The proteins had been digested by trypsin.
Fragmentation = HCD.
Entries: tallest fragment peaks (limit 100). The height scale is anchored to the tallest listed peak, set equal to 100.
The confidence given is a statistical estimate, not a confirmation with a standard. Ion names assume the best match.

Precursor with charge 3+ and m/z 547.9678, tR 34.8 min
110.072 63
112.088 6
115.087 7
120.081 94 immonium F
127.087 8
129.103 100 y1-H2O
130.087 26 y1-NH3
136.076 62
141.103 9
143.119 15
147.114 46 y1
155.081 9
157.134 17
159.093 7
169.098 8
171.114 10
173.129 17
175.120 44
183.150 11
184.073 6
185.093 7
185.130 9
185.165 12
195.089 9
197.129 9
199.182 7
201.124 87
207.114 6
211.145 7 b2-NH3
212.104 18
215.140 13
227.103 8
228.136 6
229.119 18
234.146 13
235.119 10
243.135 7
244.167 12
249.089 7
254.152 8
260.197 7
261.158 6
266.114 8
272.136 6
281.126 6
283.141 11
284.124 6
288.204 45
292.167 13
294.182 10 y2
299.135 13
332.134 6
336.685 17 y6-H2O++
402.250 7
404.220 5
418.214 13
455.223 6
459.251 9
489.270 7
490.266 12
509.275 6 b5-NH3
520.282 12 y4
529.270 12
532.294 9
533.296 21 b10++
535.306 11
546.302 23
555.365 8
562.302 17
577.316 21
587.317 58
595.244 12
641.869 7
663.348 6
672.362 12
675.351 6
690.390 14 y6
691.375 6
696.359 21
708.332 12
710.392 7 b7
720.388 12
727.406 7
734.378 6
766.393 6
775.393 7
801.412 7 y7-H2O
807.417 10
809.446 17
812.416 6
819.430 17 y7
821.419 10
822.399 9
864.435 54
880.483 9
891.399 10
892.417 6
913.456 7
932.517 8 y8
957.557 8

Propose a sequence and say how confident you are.
1) VKPSNPSIELGPEFK (confidence 99%)
Probably mixed in: DIGSGNFGVAR (2+, m/z 546.78): y1 175.120, b2 229.119, y4 402.250, y7 720.388, y8 807.417, y9 864.435